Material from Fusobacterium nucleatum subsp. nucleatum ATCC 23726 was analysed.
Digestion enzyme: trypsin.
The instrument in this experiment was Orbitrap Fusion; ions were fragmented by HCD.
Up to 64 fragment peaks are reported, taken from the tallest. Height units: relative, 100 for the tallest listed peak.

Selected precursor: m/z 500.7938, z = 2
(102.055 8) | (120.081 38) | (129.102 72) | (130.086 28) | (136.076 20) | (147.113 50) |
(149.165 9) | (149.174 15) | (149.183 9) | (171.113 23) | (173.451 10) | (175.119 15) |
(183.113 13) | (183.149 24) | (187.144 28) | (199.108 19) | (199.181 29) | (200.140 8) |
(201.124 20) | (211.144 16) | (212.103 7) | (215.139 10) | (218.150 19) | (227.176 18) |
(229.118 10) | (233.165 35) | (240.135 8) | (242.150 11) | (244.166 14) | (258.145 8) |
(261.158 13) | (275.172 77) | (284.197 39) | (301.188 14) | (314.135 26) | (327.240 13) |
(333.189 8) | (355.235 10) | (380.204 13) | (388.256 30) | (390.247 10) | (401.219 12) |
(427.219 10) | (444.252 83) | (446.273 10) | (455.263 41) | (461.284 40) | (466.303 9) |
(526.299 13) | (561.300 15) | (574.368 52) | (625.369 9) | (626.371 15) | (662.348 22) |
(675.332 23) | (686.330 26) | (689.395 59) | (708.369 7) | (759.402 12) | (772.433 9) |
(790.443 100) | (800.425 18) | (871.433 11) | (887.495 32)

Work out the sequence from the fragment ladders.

The precursor sits at m/z 500.7938 with charge 2+, so the neutral mass is 999.573 Da.

For the y series, read from the C-terminus and start from water plus a proton (19.018):
y1 147.113: +128.095 = K
y3 390.247: +243.134 = possibly D + K, or R + S
y4 461.284: +71.037 = A
y5 574.368: +113.084 = L/I
y6 689.395: +115.027 = D
y7 790.443: +101.048 = T
y8 887.495: +97.052 = P
Delta (MH+ - last y): 113.09 = L/I

b ions read from the N-terminal end; the starting point is a proton (1.007):
b2 211.144: +210.137 = possibly L/I + P
b4 427.219: +216.075 = possibly D + T, or E + S

Together the steps give LPTDLA<gap 243.134>K, with each open stretch written as its mass. Each L may be isoleucine.

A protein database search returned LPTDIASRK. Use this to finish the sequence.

SR accounts for the 243.134 gap (calc. 243.133).
Total: 999.571 Da calculated, 999.573 Da from the precursor.

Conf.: confident, 99%
Marked peaks: y1-H2O 129.102 | y1-NH3 130.086 | y1 147.113 | a2 183.149 | b2 211.144 | a3 284.197 | PTD internal 314.135 | y3 390.247 | b4 427.219 | y8++ 444.252 | y4 461.284 | y5 574.368 | y6 689.395 | y7-H2O 772.433 | y7 790.443 | y8 887.495